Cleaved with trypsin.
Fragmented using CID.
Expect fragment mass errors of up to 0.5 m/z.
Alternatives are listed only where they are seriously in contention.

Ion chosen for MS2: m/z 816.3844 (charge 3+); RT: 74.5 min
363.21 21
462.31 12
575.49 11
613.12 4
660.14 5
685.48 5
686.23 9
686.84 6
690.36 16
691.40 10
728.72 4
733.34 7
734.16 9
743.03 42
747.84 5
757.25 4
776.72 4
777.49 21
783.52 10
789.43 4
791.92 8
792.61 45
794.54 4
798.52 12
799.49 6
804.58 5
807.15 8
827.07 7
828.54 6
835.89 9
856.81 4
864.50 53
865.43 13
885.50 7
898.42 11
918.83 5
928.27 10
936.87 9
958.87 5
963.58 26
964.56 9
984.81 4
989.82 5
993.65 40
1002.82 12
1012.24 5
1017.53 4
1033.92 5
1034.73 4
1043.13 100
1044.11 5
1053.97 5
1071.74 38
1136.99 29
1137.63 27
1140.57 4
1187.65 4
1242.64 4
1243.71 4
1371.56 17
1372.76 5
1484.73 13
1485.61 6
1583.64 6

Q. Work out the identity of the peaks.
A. y3 +GMR 363.21, y4 +V 462.31, y5 +I 575.49, y6 +D 690.36, y7 +S 777.49, y8 +S 864.50, y9 +V 963.58, y16(2+) 885.50, y18(2+) +SF 1002.82, b9 898.42, b12 +NTE 1242.64, b13 +E 1371.56, b13(2+) 686.23, b14 +I 1484.73, b14(2+) 743.03, b15 +V 1583.64, b15(2+) 792.61, b16(2+) +S 835.89, b18(2+) +SD 936.87, b19(2+) +I 993.65, b20(2+) +V 1043.13, b21(2+) +G 1071.74, b22(2+) +M 1136.99, y11-H2O 1187.65, b14-H2O(2+) 734.16, b15-H2O(2+) 783.52, b16-H2O(2+) 827.07, b18-H2O(2+) 928.27, y8 M+1 865.43, y9 M+1 964.56, b14 M+1 1485.61

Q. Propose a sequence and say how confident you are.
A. AAATESFGYNTEEIVSSDIVGMR [99%]